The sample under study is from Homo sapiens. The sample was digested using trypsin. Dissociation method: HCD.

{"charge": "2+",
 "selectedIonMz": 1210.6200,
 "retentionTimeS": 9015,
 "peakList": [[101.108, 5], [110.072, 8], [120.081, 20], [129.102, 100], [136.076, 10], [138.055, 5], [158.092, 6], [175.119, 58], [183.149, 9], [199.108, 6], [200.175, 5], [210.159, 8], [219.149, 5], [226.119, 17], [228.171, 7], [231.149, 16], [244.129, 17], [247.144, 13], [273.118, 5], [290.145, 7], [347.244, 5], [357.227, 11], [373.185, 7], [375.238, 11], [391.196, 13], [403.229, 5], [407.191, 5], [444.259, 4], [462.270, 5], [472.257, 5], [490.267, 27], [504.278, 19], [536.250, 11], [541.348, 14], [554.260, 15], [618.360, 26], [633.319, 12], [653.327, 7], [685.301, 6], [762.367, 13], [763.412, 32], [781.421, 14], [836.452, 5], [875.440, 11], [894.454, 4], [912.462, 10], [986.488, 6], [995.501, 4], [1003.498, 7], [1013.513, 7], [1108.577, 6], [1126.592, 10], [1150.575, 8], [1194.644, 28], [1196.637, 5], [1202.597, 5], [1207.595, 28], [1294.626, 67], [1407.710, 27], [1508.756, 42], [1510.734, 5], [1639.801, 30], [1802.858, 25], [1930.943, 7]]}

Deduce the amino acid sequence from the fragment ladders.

Precursor m/z 1210.6200, charge 2+, neutral mass 2419.225 Da.

The y series goes from the C-terminus, and its starting value is water plus a proton (19.018):
y1 175.119: +156.101 = R
y2 290.145: +115.026 = D
y3 403.229: +113.084 = L/I
y4 504.278: +101.049 = T
y5 633.319: +129.041 = E
y6 762.367: +129.048 = E
y7 875.440: +113.073 = L/I
y8 1003.498: +128.058 = Q
y9 1150.575: +147.077 = F
y10 1207.595: +57.020 = G
y11 1294.626: +87.031 = S
y12 1407.710: +113.084 = L/I
y13 1508.756: +101.046 = T
y14 1639.801: +131.045 = M
y15 1802.858: +163.057 = Y
y16 1930.943: +128.085 = K
Delta (MH+ - last y): 489.29 = an unread stretch

We read the b series from the N-terminus, starting from a proton (1.007):
b2 228.171: +227.164 = possibly K + V (order not shown)
b3 375.238: +147.067 = F
b4 490.267: +115.029 = D
b5 618.360: +128.093 = K
b6 781.421: +163.061 = Y
b7 912.462: +131.041 = M
b8 1013.513: +101.051 = T
b9 1126.592: +113.079 = L/I

Together the steps give [gap 227.164]FDKYMTLSGFQLEETLDR, with each open stretch written as its mass. Each L may be isoleucine.

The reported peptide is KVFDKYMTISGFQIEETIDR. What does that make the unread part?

Gap 227.164 -> KV (227.163)
Calculated mass 2419.209 Da; observed 2419.225 Da.

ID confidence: 0.90
Fragment annotation: 101.108 (a1); 120.081 (imm. F); 136.076 (imm. Y); 158.092 (y1-17); 175.119 (y1); 200.175 (a2); 210.159 (b2-18); 219.149 (internal-VF-28); 228.171 (b2); 244.129 (internal-DK); 247.144 (internal-VF); 273.118 (y2-17); 290.145 (y2); 347.244 (a3); 357.227 (b3-18); 375.238 (b3); 391.196 (internal-FDK); 403.229 (y3); 407.191 (internal-DKY); 462.270 (a4); 472.257 (b4-18); 490.267 (b4); 504.278 (y4); 554.260 (internal-FDKY); 618.360 (b5); 633.319 (y5); 762.367 (y6); 763.412 (b6-18); 781.421 (b6); 875.440 (y7); 894.454 (b15^2+); 912.462 (b7); 986.488 (y8-17); 995.501 (b8-18); 1003.498 (y8); 1013.513 (b8); 1108.577 (b9-18); 1126.592 (b9); 1150.575 (y9); 1207.595 (y10); 1294.626 (y11); 1407.710 (y12); 1508.756 (y13); 1639.801 (y14); 1802.858 (y15); 1930.943 (y16)